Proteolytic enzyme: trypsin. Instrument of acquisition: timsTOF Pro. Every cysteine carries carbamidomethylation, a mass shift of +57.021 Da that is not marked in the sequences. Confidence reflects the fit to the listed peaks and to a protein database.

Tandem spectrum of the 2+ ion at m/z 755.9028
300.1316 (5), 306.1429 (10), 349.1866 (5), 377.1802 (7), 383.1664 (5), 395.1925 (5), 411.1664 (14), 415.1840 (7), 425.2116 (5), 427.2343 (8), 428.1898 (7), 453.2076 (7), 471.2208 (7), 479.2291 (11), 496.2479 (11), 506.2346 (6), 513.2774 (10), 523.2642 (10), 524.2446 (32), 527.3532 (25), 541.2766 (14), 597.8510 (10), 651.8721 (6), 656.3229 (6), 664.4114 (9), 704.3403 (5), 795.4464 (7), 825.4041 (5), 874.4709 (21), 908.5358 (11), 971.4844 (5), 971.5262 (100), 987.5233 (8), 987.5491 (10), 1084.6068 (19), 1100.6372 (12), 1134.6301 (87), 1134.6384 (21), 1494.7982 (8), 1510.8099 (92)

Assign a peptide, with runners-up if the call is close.
- [-17.0265]-QPPAPEIMHPLVAK - 99%

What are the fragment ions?
b3 (306.1429) | a4 (349.1866) | b4 (377.1802) | internal-PAPE (395.1925) | y5 (527.3532) | y6 (664.4114) | y7 (795.4464) | y8 (908.5358) | y10 (1134.6301) | precursor (1510.8099)
Apparently also in the isolation window: GANGGALPPDMSLLAK/2 at m/z 756.40, with b4 (300.1316) | b6 (428.1898) | y8 (874.4709) | y10 (1084.6068)